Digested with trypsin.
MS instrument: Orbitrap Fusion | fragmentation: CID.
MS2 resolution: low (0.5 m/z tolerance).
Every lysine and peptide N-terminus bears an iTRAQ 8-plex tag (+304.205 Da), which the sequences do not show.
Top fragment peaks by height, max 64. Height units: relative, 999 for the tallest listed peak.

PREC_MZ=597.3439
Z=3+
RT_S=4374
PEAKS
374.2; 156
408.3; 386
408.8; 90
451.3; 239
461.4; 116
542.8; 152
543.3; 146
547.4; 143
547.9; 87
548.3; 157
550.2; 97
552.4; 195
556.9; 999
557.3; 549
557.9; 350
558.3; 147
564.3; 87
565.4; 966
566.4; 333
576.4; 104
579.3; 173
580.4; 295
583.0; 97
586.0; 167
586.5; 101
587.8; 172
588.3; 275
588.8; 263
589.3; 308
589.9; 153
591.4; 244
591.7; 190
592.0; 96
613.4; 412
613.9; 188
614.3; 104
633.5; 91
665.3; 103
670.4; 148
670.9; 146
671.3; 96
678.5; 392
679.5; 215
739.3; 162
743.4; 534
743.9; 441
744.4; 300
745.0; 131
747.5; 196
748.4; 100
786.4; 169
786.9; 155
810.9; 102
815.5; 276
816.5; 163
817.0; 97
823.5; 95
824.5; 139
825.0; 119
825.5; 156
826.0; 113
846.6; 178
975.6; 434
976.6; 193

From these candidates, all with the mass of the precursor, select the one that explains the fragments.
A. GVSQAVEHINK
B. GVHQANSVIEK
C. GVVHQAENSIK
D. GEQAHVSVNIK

(A)
Matched b and y ions: 15 for A, 5 for B, 8 for C and 7 for D.

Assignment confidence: 0.99
Peak labels: 556.9 -> b(8)(2+) | 565.4 -> y(2) | 975.6 -> b(7) | 613.4 -> b(9)(2+) | 678.5 -> y(3) | 408.3 -> y(4)(2+) | 566.4 -> y(2) 13C | 815.5 -> y(4) | 451.3 -> y(1) | 679.5 -> y(3) 13C | 747.5 -> b(5) | 976.6 -> b(7) 13C | 846.6 -> b(6) | 816.5 -> y(4) 13C | 374.2 -> b(5)(2+) | 670.4 -> b(10)(2+) | 547.4 -> y(2)-H2O | 461.4 -> b(2) | 665.3 -> y(9)(2+) | 748.4 -> b(5) 13C